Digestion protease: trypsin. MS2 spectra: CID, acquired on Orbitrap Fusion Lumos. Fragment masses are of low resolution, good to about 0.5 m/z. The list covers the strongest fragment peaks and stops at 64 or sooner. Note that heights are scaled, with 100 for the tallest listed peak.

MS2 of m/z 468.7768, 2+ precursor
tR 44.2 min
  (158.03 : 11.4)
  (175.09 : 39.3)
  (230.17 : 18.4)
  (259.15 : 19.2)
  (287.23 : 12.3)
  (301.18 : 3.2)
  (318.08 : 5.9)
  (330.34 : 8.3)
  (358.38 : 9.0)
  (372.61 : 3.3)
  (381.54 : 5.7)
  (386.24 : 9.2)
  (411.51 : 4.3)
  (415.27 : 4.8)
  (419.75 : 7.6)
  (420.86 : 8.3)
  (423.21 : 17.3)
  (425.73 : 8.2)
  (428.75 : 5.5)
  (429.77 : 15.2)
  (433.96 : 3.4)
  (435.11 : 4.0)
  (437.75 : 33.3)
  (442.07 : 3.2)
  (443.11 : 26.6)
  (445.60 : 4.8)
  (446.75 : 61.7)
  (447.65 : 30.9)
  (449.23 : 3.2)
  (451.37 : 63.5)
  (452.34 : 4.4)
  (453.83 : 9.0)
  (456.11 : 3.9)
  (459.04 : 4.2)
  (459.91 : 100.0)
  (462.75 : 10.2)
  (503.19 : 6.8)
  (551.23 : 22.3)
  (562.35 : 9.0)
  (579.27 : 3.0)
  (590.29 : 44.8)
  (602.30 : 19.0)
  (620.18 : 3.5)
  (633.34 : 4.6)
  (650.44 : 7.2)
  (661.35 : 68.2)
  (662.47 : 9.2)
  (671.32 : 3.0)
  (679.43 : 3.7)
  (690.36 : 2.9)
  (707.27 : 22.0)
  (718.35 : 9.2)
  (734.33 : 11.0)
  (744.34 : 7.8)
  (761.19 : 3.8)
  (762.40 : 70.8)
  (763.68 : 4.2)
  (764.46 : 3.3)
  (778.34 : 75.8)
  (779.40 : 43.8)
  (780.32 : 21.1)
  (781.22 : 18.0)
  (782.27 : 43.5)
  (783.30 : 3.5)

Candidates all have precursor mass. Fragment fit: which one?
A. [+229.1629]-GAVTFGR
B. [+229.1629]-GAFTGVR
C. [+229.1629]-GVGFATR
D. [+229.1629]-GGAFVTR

Selected: C, [+229.1629]-GVGFATR. b and y ions that find a matching peak: 6 for A, 6 for B, 9 for C and 7 for D.

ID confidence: 0.99
Peaks accounted for: {"459.91": "precursor-H2O(2+)", "762.40": "b6", "661.35": "b5", "590.29": "b4", "175.09": "y1", "443.11": "b3", "551.23": "y5", "259.15": "a1 or y2-NH3", "287.23": "b1", "158.03": "y1-NH3", "662.47": "b5 isotope", "386.24": "b2", "358.38": "a2", "562.35": "a4", "744.34": "b6-H2O", "650.44": "y6", "415.27": "a3"}